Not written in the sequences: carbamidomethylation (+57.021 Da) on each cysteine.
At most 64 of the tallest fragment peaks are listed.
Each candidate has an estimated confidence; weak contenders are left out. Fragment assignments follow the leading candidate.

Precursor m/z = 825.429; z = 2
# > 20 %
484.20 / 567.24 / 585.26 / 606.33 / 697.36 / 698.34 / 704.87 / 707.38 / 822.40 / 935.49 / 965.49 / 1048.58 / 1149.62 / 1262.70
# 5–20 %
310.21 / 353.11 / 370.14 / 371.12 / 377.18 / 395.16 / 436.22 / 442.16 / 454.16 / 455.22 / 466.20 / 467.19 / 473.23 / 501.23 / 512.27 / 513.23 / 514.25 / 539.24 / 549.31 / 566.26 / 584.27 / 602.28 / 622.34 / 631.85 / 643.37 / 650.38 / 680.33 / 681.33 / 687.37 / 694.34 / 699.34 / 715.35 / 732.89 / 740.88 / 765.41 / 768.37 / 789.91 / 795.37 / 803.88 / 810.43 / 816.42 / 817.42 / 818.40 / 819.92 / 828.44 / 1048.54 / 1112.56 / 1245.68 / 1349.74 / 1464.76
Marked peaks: 436.22 -> y4, 549.31 -> y5, 606.33 -> y6, 707.38 -> y7, 822.40 -> y8, 935.49 -> y9, 1048.58 -> y10, 1149.62 -> y11, 1262.70 -> y12, 631.85 -> y12²⁺, 1349.74 -> y13, 1464.76 -> y14, 732.89 -> y14²⁺, 789.91 -> y15²⁺, 501.23 -> b5, 602.28 -> b6, 715.35 -> b7, 828.44 -> b8, 1245.68 -> y12-NH3, 371.12 -> b4-NH3, 484.20 -> b5-NH3, 584.27 -> b6-H2O, 585.26 -> b6-NH3, 697.36 -> b7-H2O, 698.34 -> b7-NH3, 810.43 -> b8-H2O, 473.23 -> a5, 816.42 -> precursor-H2O²⁺
Top hit: ANN(deam)SLTIIDTGIGMTK
Probability correct: 85%
Next best: AN(deam)NSLTIIDTGIGMTK, probability 15%
The fragments leave the site open.
PTMs: deamidation on N3 | Intensity explained: 62% | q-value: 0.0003

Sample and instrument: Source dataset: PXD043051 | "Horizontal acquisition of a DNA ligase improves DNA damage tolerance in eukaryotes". The analysed material came from Adineta vaga. Recorded for this sample: material: whole animal soluble protein extract. Digest: trypsin. Acquired on timsTOF Pro.